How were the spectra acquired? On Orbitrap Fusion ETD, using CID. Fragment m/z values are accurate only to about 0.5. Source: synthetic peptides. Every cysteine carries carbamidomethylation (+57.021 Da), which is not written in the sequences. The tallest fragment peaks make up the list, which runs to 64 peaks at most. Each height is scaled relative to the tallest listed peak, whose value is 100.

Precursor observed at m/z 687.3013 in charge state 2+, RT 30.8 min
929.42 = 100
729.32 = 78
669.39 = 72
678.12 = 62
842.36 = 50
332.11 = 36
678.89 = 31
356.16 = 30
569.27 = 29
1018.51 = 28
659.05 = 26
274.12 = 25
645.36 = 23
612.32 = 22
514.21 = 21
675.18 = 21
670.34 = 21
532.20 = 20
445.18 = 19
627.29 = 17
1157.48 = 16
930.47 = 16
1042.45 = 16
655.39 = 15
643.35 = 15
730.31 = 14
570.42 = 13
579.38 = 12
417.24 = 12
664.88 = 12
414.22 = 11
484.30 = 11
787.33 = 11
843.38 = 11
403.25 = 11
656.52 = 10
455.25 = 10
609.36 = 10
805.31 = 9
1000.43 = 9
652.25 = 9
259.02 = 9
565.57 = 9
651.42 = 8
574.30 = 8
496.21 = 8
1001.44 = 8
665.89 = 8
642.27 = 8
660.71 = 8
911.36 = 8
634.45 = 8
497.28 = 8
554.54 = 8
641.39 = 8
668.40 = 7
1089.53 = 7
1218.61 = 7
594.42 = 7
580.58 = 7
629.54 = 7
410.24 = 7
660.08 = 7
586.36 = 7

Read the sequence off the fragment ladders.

Precursor at m/z 687.3013 and 2+, hence neutral mass 1372.588 Da.

y series, reading in from the C-terminus, initial value water plus a proton (19.018):
y 356.16: +337.14 = an unread stretch
y 455.25: +99.09 = V
y 569.27: +114.02 = N
y 729.32: +160.05 = C(+57.02)
y 842.36: +113.04 = L/I
y 929.42: +87.06 = S
y 1042.45: +113.03 = L/I
y 1157.48: +115.03 = D
Going from the last y ion to the whole peptide (MH+): 216.12 = maybe D + T, or E + S; order not shown

From a start of one proton (1.007), the b ions read from the N-terminal end:
b 332.11: +331.10 = an unread stretch
b 445.18: +113.07 = L/I
b 532.20: +87.02 = S
b 645.36: +113.16 = L/I
b 805.31: +159.95 = C(+57.02)
b 1018.51: +213.20 = maybe G + R, or N + V; order not shown
b 1089.53: +71.02 = A
b 1218.61: +129.08 = E
Final b -> MH+ less water: 136.97 = H

That gives [216.12 Da]DLSLCNVAEH; these steps do not settle the rest. Any L could be I.

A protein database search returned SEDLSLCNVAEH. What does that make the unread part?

SE accounts for the 216.12 gap (calc. 216.075).
Whole peptide: calculated 1372.593 Da, measured 1372.588.

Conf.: 0.99
Fragment assignments:
  332.11 b3
  356.16 y3
  417.24 a4
  445.18 b4
  455.25 y4
  514.21 b5-H2O
  532.20 b5
  569.27 y5
  570.42 y5 isotope
  579.38 y10^2
  627.29 b6-H2O
  645.36 b6
  678.12 precursor-H2O^2
  729.32 y6
  730.31 y6 isotope
  787.33 b7-H2O
  805.31 b7
  842.36 y7
  843.38 y7 isotope
  911.36 y8-H2O
  929.42 y8
  930.47 y8 isotope
  1000.43 b9-H2O
  1018.51 b9
  1042.45 y9
  1089.53 b10
  1157.48 y10
  1218.61 b11